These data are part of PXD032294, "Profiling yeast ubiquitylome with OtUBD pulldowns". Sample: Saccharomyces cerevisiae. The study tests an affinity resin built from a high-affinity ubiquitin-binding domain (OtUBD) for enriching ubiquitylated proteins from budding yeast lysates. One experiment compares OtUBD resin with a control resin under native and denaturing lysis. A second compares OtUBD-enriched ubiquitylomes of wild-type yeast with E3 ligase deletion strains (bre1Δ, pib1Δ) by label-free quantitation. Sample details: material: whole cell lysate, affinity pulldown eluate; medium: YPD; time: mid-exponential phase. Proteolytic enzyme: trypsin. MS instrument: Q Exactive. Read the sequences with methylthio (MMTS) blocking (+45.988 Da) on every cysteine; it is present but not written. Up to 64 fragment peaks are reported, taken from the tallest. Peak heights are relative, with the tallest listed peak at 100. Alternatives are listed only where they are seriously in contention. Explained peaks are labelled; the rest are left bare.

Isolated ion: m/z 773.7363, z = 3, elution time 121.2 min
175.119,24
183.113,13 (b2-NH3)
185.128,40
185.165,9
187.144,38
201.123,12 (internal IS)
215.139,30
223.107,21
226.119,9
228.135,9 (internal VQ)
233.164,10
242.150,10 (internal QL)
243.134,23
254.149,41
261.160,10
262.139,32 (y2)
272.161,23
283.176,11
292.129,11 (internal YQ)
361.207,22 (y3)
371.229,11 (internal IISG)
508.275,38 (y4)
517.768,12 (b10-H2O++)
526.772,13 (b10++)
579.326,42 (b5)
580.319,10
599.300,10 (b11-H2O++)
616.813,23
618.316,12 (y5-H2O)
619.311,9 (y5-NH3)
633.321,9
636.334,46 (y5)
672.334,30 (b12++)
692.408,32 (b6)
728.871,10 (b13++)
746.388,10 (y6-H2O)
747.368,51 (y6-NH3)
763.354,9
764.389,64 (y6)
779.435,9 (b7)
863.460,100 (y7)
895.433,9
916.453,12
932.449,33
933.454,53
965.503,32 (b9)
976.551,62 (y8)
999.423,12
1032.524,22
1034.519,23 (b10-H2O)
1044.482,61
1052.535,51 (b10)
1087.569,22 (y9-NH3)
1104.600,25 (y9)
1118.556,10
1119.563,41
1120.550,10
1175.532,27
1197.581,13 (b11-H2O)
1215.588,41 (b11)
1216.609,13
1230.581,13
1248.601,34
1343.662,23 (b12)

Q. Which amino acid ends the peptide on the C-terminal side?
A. It is lysine (K).

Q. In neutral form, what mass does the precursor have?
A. Take the m/z, subtract 1.00728, multiply what remains by 3, and you get 2318.187 Da.

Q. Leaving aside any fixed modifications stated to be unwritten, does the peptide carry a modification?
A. No, none to report.

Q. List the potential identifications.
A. KAEHIISGESYQLVQQFVDK
Est. probability: 99%